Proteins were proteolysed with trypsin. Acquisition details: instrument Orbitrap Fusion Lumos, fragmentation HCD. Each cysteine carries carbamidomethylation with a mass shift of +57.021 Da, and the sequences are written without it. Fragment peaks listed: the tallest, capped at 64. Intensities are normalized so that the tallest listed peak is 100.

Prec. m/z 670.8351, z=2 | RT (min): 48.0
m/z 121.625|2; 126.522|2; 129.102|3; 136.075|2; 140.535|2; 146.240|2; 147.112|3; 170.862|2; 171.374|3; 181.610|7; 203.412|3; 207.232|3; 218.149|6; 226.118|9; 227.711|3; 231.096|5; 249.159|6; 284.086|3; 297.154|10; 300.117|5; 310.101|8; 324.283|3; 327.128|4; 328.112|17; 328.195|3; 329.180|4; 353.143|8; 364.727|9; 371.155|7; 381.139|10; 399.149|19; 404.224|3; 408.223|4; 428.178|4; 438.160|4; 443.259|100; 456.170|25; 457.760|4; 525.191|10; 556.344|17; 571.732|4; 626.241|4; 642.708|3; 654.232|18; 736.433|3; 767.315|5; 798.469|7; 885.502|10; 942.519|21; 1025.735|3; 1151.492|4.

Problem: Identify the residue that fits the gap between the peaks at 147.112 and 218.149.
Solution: Gap of 71.037 observed, consistent with residue mass 71.037 for alanine (A).

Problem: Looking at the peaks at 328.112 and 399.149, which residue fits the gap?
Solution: The spacing comes out at 71.037. That corresponds to alanine (A), residue mass 71.037.

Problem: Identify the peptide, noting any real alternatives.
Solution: (pyro)-QDTAGSELLPQAK
How sure: secure

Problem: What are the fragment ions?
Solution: y(1)-18 129.102, y(1) 147.112, y(2) 218.149, internal PQ 226.118, internal PQA 297.154, a(3) 300.117, b(3)-18 310.101, b(3) 328.112, y(3)-18 328.195, y(3)-17 329.180, a(4) 371.155, b(4)-18 381.139, b(4) 399.149, a(5) 428.178, b(5)-18 438.160, y(4) 443.259, b(5) 456.170, b(6)-18 525.191, y(5) 556.344, b(7)-18 654.232, b(8)-18 767.315, y(7) 798.469, y(8) 885.502, y(9) 942.519